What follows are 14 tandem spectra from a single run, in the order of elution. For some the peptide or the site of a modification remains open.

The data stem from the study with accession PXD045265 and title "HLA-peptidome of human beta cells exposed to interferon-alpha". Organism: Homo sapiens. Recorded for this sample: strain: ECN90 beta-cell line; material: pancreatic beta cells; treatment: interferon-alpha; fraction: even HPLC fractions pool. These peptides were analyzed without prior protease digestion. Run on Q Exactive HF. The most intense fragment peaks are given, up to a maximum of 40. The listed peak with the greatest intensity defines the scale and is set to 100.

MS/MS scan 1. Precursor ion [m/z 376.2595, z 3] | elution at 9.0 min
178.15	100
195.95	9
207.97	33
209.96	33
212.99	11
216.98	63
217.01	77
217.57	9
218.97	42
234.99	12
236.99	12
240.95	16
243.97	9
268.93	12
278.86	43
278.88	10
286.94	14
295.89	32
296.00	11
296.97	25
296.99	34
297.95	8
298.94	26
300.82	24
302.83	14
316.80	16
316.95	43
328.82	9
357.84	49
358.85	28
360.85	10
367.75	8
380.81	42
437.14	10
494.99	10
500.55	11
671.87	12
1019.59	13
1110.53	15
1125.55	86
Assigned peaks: none made
Plausible peptides: no reliable match

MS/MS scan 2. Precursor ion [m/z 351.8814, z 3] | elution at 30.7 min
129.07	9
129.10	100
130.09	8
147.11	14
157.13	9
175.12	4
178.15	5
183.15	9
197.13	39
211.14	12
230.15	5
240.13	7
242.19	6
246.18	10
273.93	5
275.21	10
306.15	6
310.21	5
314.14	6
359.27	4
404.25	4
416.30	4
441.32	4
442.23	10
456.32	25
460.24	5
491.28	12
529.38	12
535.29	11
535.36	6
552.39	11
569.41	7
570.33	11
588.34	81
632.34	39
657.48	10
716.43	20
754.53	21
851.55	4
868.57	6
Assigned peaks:
  129.10 y_1-18
  130.09 y_1-17
  147.11 y_1
  197.13 a_2
  275.21 y_2
  310.21 a_3
  314.14 internal PSE
  404.25 y_3
  442.23 internal KPSE
  491.28 y_4
  570.33 y_5-18
  588.34 y_5
  716.43 y_6
Plausible peptides:
#1 (-17.03)-QILKPSEKK - 99%
Taxon: Homo sapiens

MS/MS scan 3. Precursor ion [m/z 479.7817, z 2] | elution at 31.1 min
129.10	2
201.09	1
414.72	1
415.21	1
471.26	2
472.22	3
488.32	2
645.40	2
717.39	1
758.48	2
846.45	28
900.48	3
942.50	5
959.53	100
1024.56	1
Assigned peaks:
  201.09 b_2
  645.40 y_6
  758.48 y_7
Plausible peptides:
#1 AEIAAKDKL - 75%

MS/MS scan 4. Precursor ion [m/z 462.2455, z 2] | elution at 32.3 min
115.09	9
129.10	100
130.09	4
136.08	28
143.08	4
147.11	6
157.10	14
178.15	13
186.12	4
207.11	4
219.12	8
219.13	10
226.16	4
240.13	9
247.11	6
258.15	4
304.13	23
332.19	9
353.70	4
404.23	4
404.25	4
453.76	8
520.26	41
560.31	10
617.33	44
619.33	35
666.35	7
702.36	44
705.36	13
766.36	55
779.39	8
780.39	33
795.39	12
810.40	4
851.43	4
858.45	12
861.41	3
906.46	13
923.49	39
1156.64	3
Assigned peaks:
  219.13 y_2
  240.13 b_2-18
  258.15 b_2
  404.25 y_4
  666.35 y_6
  705.36 b_6
  795.39 y_7
  923.49 precursor
Plausible peptides:
#1 KEFDGKSL - 85%
Looks chimeric with: GVM(+15.99)VGMGQK (2+, m/z 461.73): y_1 147.11, b_2 157.10, b_3 304.13, y_3 332.19, y_5 520.26, y_6 619.33, y_7 766.36

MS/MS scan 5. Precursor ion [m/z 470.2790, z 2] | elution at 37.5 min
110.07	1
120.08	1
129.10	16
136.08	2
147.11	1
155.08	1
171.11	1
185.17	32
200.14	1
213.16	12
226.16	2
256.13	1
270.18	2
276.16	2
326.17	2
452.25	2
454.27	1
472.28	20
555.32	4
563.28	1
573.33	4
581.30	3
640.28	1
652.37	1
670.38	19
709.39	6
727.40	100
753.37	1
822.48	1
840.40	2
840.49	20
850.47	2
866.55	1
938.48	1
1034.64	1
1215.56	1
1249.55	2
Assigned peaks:
  171.11 internal LG
  185.17 a_2
  213.16 b_2
  226.16 internal PK
  256.13 internal GTP
  270.18 b_3
  326.17 y_3-18
  452.25 internal PKEP
  454.27 y_4-18
  472.28 y_4
  652.37 y_6-18
  670.38 y_6
  709.39 y_7-18
  727.40 y_7
  822.48 b_8
  840.49 y_8
Plausible peptides:
#1 VLGTPKEPV - 50%
#2 VLGPTKEPV - 45%
The peaks leave doubt about the order of one residue pair.

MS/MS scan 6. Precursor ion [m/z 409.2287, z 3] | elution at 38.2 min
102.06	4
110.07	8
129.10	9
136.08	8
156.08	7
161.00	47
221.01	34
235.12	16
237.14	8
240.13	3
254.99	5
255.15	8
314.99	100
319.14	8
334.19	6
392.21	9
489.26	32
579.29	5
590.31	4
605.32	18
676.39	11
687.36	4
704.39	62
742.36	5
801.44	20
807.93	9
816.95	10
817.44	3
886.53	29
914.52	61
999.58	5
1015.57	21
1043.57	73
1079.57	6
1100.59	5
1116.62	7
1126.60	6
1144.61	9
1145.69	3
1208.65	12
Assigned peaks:
  110.07 immonium H
  136.08 immonium Y
  240.13 b_2-17
  319.14 y_2
  579.29 y_4
  742.36 y_5
Plausible peptides:
#1 KQVKYFIHY - 75%

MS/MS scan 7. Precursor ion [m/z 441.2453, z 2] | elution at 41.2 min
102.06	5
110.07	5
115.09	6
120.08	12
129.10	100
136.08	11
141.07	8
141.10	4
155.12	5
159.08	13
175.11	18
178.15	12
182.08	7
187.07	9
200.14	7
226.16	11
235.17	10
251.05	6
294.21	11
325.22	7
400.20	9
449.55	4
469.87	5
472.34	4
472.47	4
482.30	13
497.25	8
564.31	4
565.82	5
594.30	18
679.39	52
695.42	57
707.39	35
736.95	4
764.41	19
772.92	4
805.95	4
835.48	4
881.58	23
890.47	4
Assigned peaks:
  102.06 immonium E
  159.08 a_2
  187.07 b_2
  400.20 b_4
  482.30 y_5
  497.25 b_5
  594.30 b_6
  695.42 y_7
  764.41 b_8
Plausible peptides:
#1 GERGPPGLV - 60%
#2 GERGPPLGV - 25%
The peaks leave doubt about the order of one residue pair.

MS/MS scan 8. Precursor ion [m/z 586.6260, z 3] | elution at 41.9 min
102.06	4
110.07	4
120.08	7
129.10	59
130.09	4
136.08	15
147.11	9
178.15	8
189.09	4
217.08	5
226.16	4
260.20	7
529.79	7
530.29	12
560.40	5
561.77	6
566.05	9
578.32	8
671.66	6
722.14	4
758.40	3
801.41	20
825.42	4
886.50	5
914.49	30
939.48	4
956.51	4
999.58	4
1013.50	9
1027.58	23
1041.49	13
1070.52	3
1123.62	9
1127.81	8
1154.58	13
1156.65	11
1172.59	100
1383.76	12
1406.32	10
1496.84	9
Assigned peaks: none made
Plausible peptides: none found

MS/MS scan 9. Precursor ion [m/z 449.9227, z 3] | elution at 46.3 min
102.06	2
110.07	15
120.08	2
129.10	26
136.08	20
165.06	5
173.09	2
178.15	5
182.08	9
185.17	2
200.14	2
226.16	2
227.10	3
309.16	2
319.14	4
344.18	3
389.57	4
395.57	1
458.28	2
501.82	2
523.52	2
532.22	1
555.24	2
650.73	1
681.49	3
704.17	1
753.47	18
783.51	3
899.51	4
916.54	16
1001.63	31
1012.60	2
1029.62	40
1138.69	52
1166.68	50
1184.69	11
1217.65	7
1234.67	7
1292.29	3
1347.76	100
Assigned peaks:
  110.07 immonium H
  136.08 immonium Y
  182.08 y_1
  185.17 a_2
  319.14 y_2
  753.47 b_6
  899.51 b_7-17
  916.54 b_7
  1001.63 a_8
  1012.60 b_8-17
  1029.62 b_8
  1138.69 a_9
  1166.68 b_9
  1217.65 y_9-17
  1234.67 y_9
  1347.76 precursor
Plausible peptides:
#1 IVIRRDYLHY - 95%
Taxon: Homo sapiens

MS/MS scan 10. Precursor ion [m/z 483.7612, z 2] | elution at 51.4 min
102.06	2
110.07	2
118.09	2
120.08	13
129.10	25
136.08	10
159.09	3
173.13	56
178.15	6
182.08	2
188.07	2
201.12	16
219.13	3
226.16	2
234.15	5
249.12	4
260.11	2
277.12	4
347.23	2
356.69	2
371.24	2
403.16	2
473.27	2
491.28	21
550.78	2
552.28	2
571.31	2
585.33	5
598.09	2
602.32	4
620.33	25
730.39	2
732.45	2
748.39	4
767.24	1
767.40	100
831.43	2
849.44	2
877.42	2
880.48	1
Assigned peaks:
  102.06 immonium E
  118.09 y_1
  136.08 immonium Y
  201.12 y_2-18
  219.13 y_2
  585.33 b_5
  730.39 b_6-18
  748.39 b_6
  831.43 b_7-18
  849.44 b_7
Plausible peptides:
#1 KEVDIYTV - 75%

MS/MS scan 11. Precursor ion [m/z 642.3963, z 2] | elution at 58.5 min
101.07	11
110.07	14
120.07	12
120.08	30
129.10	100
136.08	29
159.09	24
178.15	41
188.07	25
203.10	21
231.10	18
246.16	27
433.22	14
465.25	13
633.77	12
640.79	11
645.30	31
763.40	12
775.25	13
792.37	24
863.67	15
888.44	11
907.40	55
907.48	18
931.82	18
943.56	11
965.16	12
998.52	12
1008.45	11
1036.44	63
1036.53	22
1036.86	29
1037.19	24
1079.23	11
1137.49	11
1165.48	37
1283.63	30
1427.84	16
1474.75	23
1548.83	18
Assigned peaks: none made
Plausible peptides: no reliable match

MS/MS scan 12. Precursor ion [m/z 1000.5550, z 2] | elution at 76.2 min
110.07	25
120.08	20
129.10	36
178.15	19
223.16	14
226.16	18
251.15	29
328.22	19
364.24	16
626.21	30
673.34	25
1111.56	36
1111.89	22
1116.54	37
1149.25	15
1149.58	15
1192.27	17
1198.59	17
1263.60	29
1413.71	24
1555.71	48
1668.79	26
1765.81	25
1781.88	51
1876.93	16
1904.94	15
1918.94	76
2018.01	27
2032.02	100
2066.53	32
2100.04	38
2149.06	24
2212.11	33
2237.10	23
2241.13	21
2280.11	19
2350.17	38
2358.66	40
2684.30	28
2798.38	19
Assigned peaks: none made
Plausible peptides: no confident match

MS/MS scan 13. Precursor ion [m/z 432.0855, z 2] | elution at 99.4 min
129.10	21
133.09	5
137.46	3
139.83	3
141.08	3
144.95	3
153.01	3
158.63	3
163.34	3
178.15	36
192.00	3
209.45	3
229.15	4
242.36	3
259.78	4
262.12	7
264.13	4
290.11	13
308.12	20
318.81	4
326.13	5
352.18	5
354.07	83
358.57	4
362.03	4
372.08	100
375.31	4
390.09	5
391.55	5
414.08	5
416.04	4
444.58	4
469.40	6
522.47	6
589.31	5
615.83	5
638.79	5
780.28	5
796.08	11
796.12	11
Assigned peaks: none made
Plausible peptides: no reliable match

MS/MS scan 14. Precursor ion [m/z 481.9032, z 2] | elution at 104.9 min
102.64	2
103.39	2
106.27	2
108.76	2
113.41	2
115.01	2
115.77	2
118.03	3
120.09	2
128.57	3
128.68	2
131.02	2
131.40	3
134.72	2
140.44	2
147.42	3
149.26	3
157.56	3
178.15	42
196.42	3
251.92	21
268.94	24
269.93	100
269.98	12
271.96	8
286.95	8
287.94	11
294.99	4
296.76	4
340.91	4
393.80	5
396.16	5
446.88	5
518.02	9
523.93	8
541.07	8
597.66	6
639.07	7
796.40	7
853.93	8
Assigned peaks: none made
Plausible peptides: none found